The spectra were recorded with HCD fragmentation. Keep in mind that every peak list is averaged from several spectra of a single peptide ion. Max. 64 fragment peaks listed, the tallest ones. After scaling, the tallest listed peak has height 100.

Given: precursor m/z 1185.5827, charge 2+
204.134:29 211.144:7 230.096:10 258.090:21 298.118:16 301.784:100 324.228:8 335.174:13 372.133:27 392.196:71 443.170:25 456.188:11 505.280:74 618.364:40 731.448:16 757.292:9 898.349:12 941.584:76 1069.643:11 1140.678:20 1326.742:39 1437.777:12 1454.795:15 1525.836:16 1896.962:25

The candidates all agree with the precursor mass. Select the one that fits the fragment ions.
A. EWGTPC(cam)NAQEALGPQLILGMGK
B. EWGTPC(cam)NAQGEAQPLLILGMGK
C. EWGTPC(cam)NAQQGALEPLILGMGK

The peptide is EWGTPC(cam)NAQGEAQPLLILGMGK (B).

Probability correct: 0.99
Marked peaks: 204.134: y2 +GK; 335.174: y3 +M; 392.196: y4 +G; 505.280: y5 +L; 618.364: y6 +I; 731.448: y7 +L; 941.584: y9 +PL; 1069.643: y10 +Q; 1140.678: y11 +A; 1326.742: y13 +GE; 1454.795: y14 +Q; 1525.836: y15 +A; 1896.962: y18 +PC(cam)N; 1437.777: y14-NH3; 298.118: b2-H2O; 456.188: b4-H2O; 898.349: b8-H2O; 211.144: int. PL; 230.096: int. PC(cam)-CO; 258.090: int. PC(cam); 324.228: int. PLL; 372.133: int. PC(cam)N; 443.170: int. PC(cam)NA